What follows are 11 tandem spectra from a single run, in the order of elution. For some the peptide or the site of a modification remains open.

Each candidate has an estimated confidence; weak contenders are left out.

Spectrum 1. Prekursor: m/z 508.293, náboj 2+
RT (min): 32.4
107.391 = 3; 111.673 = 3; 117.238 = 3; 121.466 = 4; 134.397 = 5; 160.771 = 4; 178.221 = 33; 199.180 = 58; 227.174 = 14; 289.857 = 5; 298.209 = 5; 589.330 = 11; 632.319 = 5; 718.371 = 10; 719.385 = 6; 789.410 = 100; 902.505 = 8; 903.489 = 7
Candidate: ILAEK(+114.04)AEK, probability 85% / ILAEKAEK(+114.04), probability 10%
Same sequence; the site is what is uncertain.
Marked peaks, assuming the first:
789.410,y6
199.180,a2
227.174,b2
589.330,y4
718.371,y5
902.505,y7
298.209,b3

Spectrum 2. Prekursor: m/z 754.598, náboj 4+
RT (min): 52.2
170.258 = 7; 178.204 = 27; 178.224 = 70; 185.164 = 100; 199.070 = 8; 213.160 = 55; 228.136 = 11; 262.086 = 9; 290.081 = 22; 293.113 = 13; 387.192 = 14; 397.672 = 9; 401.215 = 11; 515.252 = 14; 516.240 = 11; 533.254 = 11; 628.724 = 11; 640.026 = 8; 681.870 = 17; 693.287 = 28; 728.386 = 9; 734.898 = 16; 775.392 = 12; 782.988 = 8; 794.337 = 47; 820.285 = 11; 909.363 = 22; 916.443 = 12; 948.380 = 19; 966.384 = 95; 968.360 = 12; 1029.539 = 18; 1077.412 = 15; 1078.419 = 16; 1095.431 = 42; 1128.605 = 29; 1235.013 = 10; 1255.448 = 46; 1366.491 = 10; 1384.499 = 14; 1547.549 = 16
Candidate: LVASK(+114.04)TDGK(+114.04)IVQYEC(+57.02)EGDTC(+57.02)QEEK, probability 35%
Marked peaks:
185.164,a2
966.384,y8
213.160,b2
794.337,y6
1255.448,y10
1095.431,y9
1128.605,b9
693.287,y5
909.363,y7
290.081,int EC(+57.02)
948.380,y8-H2O
1547.549,y12
1078.419,y9-H2O+i
734.898,b12^2
1077.412,y9-H2O
1384.499,y11
387.192,y3-H2O
515.252,y4-H2O
293.113,int YE
533.254,y4
401.215,int ASK(+114.04)
516.240,int K(+114.04)TDG
228.136,int VQ
1366.491,y11-H2O
397.672,y6^2
262.086,int TC(+57.02)

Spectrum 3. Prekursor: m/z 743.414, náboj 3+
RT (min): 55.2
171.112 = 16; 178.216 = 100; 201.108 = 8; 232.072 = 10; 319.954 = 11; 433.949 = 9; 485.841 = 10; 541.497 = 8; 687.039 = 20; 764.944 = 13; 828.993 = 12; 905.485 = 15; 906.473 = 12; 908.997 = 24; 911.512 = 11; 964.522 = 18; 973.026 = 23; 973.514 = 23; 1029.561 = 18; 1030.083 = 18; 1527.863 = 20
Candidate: AVLEC(+57.02)KPLGIK(+114.04)TALK(+114.04)AC(+57.02)K, probability 35%
Marked peaks:
973.026,y15^2
1527.863,y12
1029.561,y16^2
171.112,b2
905.485,y7

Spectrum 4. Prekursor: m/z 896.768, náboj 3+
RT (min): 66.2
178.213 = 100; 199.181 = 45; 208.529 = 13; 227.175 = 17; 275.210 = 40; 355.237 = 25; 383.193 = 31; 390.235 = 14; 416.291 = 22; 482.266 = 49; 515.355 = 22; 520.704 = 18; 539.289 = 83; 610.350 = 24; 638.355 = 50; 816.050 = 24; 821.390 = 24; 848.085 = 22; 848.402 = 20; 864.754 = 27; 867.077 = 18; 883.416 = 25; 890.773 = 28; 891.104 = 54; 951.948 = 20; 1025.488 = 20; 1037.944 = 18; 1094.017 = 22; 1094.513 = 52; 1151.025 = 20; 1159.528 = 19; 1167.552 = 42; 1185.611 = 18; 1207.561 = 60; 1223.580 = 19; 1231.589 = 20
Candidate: LIQFHFHWGSLDGQGSEHTVDKK + a sodium ion in place of a proton (+21.982 Da) (site open), probability 40%
Marked peaks:
1207.561,y11
891.104,p-NH3^3
1094.513,y19^2+i
199.181,a2
1167.552,y20^2
275.210,y2
890.773,p-H2O^3
883.416,y16^2
355.237,b3
821.390,y21^3
1094.017,y19^2
951.948,y17^2
1231.589,y21^2
1025.488,y18^2
227.175,b2
390.235,y3

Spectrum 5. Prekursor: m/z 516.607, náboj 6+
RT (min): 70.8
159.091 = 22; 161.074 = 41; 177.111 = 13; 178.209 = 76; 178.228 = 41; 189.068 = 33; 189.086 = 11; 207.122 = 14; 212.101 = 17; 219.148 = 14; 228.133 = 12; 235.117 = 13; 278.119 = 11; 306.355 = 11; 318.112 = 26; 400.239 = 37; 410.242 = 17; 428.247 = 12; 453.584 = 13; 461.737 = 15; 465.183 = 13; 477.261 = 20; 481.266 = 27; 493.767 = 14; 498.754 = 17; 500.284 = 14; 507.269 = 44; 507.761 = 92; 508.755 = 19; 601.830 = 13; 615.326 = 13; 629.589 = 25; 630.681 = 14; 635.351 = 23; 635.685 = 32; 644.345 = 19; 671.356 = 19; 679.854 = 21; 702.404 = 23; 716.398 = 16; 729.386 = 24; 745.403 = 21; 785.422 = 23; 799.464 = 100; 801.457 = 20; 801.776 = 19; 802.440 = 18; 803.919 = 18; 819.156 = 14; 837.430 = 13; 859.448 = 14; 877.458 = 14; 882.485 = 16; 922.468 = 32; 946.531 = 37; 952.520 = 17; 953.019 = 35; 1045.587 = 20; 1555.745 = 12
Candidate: GMEFVQGLSK(+114.04)PGRPHQWVFPK(+114.04)DVVK, probability 30%
Marked peaks:
799.464,y6
161.074,a2
946.531,y7
400.239,y6^2
953.019,y15^2+i
189.068,b2
635.685,y15^3+i
318.112,b3
635.351,y15^3
702.404,y5
159.091,immonium W
1045.587,y8
801.776,y19^3
671.356,y10-H2O^2
952.520,y15^2
500.284,int GLSK(+114.04)
859.448,b15-H2O^2
465.183,b4

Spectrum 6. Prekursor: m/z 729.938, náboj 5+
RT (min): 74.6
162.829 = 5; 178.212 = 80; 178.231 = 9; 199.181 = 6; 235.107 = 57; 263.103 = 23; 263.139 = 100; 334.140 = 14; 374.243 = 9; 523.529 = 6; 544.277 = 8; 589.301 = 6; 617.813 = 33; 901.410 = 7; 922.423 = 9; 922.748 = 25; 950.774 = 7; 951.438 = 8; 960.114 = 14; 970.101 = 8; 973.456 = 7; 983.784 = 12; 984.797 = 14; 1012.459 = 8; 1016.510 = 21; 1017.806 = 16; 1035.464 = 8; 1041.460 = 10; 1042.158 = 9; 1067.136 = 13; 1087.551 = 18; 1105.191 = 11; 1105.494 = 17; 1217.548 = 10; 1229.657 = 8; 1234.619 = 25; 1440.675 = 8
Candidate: none found

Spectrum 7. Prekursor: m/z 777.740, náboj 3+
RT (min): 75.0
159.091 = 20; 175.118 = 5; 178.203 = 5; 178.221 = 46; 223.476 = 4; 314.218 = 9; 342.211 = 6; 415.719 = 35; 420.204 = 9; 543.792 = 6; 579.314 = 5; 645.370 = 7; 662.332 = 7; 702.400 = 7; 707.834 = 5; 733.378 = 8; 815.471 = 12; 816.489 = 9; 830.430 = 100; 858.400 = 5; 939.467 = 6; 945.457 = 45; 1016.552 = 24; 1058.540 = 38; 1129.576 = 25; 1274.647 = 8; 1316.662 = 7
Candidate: K(+114.04)VGFVGISNWALDPAK(+114.04)MNR, probability 80%
Marked peaks:
830.430,y6
945.457,y7
1058.540,y8
415.719,y6^2
1129.576,y9
1016.552,b9
159.091,immonium W
815.471,b7
314.218,a2
420.204,y3
733.378,y5
702.400,b6
645.370,b5
662.332,y4
342.211,b2
175.118,y1

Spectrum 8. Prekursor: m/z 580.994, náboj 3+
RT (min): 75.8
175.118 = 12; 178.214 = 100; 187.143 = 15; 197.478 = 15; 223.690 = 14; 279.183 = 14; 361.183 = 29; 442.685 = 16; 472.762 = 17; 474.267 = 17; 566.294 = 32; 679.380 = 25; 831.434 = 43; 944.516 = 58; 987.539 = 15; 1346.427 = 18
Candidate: QLVAGDIVLDK(+114.04)LGER as its M+1 isotope, probability 90%
Marked peaks:
944.516,y7
831.434,y6
566.294,b6-H2O
361.183,y3
679.380,b7-H2O
472.762,y7^2
474.267,y4
175.118,y1

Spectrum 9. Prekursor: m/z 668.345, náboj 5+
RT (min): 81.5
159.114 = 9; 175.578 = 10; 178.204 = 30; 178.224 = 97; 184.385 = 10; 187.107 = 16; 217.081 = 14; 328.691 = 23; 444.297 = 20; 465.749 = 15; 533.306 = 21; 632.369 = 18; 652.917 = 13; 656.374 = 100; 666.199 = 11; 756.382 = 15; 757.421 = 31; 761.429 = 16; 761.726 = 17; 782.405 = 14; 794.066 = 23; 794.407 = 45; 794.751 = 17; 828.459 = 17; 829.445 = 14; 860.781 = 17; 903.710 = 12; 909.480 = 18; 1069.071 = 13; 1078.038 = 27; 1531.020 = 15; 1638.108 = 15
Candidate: ALTEELHQK(+114.04)VSEEAKSILLN(+0.98)C(+57.02)ATPDAVVR as its M+1 isotope, probability 40% / ALTEELHQ(+0.98)K(+114.04)VSEEAKSILLNC(+57.02)ATPDAVVR as its M+1 isotope, probability 5% / ALTEELHQKVSEEAK(+114.04)SILLNC(+57.02)ATPDAVVR as its M+2 isotope, probability 5% / ALTEELHQK(+114.04)VSEEAKSILLNC(+57.02)ATPDAVVR as its M+2 isotope, probability 5%
Marked peaks, assuming the first:
656.374,y6
794.407,b7
757.421,y7
328.691,y6^2
444.297,y4
828.459,y8
860.781,b22^3
829.445,y15^2

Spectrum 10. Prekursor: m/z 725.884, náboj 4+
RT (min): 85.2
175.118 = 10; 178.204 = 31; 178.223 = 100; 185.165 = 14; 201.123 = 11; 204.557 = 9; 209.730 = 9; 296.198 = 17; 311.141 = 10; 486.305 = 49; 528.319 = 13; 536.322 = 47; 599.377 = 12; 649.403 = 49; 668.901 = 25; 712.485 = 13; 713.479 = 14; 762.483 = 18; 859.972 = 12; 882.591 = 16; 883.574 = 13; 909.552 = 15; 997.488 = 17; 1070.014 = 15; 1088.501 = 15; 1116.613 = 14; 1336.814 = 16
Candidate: TALK(+114.04)AC(+57.02)K(+114.04)TPQSQQSAYFLLTLFR, probability 35%
Marked peaks:
649.403,y5
536.322,y4
762.483,y6
1070.014,b17^2
909.552,y7
528.319,b4
175.118,y1

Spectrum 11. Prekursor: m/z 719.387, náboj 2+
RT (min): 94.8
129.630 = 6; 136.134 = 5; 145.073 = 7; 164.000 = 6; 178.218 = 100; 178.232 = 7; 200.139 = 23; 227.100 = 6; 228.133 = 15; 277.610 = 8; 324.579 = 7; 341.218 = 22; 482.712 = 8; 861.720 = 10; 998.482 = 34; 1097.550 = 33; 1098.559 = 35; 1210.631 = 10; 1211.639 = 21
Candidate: NLLVSGW(+3.99)WGFVR, probability 20% / NLLVSGWW(+3.99)GFVR, probability 20%
Same sequence; the site is what is uncertain.
Marked peaks, assuming the first:
1098.559,y9+i
998.482,y8
1097.550,y9
200.139,a2
341.218,b3
228.133,b2
1210.631,y10

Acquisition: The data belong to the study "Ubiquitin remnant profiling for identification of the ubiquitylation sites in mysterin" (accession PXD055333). The sample under study is from Homo sapiens. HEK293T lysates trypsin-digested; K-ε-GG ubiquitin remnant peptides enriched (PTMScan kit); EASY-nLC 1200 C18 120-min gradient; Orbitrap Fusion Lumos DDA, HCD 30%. The sample: strain: HEK293T; material: cells; genotype: mysterin RING finger and RZ finger mutant (H4014N/H4509A) overexpression; extract: K-ε-GG ubiquitin remnant peptide enrichment. Protein cleavage by trypsin. For these measurements the instrument was Orbitrap Fusion Lumos and fragmentation was done by HCD.